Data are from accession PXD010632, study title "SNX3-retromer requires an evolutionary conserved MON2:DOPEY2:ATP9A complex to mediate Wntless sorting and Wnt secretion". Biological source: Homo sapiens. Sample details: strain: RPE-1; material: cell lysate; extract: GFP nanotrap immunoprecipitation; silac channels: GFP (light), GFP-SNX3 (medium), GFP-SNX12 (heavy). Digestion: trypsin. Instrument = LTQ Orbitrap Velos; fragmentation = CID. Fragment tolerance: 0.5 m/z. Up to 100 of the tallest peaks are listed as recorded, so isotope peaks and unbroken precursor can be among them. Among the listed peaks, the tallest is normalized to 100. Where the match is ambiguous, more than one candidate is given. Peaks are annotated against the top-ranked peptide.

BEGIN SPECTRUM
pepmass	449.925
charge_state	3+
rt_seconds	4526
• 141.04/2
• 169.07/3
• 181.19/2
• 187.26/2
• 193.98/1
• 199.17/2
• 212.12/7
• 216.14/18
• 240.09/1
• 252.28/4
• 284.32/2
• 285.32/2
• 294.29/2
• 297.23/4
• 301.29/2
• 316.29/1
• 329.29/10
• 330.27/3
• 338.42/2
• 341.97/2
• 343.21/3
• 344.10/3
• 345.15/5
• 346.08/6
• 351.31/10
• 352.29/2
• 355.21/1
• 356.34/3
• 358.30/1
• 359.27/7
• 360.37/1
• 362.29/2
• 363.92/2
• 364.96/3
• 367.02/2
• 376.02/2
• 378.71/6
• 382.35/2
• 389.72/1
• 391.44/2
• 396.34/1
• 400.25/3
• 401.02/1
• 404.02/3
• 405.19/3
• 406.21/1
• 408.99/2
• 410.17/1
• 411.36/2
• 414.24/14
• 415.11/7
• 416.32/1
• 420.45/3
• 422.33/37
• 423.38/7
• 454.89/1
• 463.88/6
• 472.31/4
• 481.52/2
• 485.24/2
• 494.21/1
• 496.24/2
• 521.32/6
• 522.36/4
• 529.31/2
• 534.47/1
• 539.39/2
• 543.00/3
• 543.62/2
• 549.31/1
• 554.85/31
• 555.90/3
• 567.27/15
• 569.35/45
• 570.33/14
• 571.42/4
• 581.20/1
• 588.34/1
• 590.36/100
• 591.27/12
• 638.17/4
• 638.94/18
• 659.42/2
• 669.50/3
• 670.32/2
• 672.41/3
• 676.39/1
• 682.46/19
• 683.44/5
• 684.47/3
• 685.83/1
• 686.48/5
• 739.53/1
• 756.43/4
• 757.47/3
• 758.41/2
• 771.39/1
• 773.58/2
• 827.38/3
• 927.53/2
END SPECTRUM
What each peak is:
mz,ion
252.28,y2
351.31,y3
422.33,y4
400.25,y7^2
481.52,y8^2
554.85,y9^2
590.36,y10^2
638.94,y11^2
169.07,b2
827.38,b7
414.24,b7^2
463.88,b8^2
141.04,a2
352.29,y3 13C
423.38,y4 13C
Likeliest peptide: APAFR[Label:13C(6)]DYVAVAR[Label:13C(6)] - very strong, 99%
Modified residues: a heavy SILAC label on R5 and a heavy SILAC label on R12; Calculated mass: 1346.7498 Da; Backbone bonds with an ion: 9 of 11; Source protein: DNA-dependent protein kinase catalytic subunit (PRKDC, P78527); Protein's organism: Homo sapiens; Measured neutral mass: 1346.753 Da